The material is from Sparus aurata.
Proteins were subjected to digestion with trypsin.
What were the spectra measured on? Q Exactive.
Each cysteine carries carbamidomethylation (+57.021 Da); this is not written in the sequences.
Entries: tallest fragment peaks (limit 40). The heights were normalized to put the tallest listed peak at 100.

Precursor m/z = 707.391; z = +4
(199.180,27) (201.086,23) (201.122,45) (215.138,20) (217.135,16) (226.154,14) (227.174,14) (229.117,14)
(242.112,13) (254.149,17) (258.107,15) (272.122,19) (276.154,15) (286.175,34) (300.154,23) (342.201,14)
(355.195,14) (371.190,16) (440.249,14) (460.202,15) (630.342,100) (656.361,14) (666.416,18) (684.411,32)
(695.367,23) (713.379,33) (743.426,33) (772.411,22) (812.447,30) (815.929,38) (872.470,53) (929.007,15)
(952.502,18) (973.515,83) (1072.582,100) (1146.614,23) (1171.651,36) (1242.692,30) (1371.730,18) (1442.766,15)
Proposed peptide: TALLDAAGVASLLSTAEAVVTEIPKEEK
Assignment confidence: 0.99
Next best: nothing close
PTMs: none | Elemental formula: C124H212N30O44 | Theoretical neutral mass: 2825.5274 Da | Intensity explained: 85% | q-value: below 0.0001 | Observed mass: 2825.535 Da | Residues whose order the peaks leave open: T1-L3, L4-A7, A10-S11, P24-E26, E27-K28
Ion assignments:
m/z 276.154: y2
m/z 630.342: y5
m/z 743.426: y6
m/z 872.470: y7
m/z 973.515: y8
m/z 1072.582: y9
m/z 1171.651: y10
m/z 1242.692: y11
m/z 1371.730: y12
m/z 1442.766: y13
m/z 772.411: y14++
m/z 815.929: y15++
m/z 929.007: y17++
m/z 286.175: b3
m/z 656.361: b7
m/z 713.379: b8
m/z 812.447: b9
m/z 695.367: b8-H2O
m/z 952.502: b11-H2O
m/z 199.180: internal LL-CO
m/z 201.086: internal AE
m/z 201.122: internal SL
m/z 226.154: internal PK
m/z 227.174: internal LL
m/z 229.117: internal LD
m/z 258.107: internal DAA
m/z 272.122: internal AEA
m/z 300.154: internal LDA
m/z 342.201: internal LLD
m/z 355.195: internal PKE
m/z 371.190: internal LDAA